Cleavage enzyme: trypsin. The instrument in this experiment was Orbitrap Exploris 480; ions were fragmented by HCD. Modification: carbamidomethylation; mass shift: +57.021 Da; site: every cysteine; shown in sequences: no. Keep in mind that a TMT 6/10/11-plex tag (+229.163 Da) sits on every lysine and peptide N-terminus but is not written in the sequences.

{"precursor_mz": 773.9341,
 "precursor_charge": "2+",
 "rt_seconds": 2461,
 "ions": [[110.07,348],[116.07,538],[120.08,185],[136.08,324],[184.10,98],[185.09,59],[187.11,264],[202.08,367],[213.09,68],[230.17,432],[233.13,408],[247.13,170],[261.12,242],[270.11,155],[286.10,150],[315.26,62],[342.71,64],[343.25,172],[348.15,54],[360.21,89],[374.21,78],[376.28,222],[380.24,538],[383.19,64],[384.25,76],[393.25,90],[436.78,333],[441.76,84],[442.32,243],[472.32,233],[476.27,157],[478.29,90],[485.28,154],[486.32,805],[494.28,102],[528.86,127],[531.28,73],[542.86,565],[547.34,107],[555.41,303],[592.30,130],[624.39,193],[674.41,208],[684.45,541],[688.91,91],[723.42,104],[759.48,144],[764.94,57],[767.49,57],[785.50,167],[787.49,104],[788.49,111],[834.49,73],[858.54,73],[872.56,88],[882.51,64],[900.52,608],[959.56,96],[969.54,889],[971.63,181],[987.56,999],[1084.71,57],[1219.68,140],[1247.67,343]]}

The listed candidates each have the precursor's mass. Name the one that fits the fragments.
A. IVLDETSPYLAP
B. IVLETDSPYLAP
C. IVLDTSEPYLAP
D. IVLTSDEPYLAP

B, peptide IVLETDSPYLAP.

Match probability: 99%
Peak labels: y1 116.07, imm(Y) 136.08, y2 187.11, whole tag 230.17, a1 315.26, b1 343.25, int SPY 348.15, int PYL 374.21, b2 442.32, b3 555.41, b4 684.45, b5-H2O 767.49, b5 785.50, b6-H2O 882.51, b6 900.52, a7 959.56, b7-H2O 969.54, b7 987.56, a9 1219.68, b9 1247.67